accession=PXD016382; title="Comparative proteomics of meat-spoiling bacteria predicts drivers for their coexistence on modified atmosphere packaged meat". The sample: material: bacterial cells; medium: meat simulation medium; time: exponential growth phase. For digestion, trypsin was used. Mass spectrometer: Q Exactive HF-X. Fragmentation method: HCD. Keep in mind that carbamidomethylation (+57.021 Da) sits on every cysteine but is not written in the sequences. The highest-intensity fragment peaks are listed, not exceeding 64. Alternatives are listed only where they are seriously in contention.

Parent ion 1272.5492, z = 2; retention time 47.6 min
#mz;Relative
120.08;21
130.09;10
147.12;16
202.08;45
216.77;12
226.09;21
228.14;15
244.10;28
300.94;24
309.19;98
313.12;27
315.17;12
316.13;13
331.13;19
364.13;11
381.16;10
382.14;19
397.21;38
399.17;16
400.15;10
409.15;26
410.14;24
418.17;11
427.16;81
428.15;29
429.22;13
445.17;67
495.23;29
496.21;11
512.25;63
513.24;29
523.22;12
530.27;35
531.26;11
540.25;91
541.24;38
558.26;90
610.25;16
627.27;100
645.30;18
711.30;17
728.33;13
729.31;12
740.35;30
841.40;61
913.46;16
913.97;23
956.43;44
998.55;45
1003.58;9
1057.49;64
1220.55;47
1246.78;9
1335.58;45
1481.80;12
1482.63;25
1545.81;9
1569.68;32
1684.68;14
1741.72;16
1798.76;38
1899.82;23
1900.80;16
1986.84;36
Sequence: ENSNISTGGDSFDYTDTIDDSYK [99%]
Modifications: none | Formula: C106H154N26O47 | Calculated mass: 2543.0460 Da | Precursor error: +14.9 ppm | Intensity explained: 74% | Bond coverage: 20 of 22 | Protein: Glutathione biosynthesis bifunctional protein GshAB (gshAB, A0AAW9KDN7) | Residues the ladder does not order: E1-N2, S21-Y22
Labelled peaks:
627.27,y_5
540.25,b_5-H2O
558.26,b_5
427.16,b_4-H2O
445.17,b_4
1057.49,y_9
512.25,y_4
841.40,y_7
1220.55,y_10
1335.58,y_11
202.08,int NS
956.43,y_8
397.21,y_3
1798.76,y_16
541.24,b_5-NH3
1986.84,y_18
530.27,a_5
1569.68,y_13
740.35,y_6
428.15,b_4-NH3
244.10,b_2
313.12,b_3-H2O
1482.63,y_12
1899.82,b_18-H2O
226.09,b_2-H2O
120.08,imm. F
331.13,b_3
645.30,b_6
147.12,y_1
1741.72,y_15
610.25,y_5-NH3
1900.80,b_18-NH3
228.14,int NI
1684.68,y_14
429.22,int NSNI
316.13,int NSN
728.33,b_7-H2O
315.17,int SNI
729.31,b_7-NH3
130.09,y_1-NH3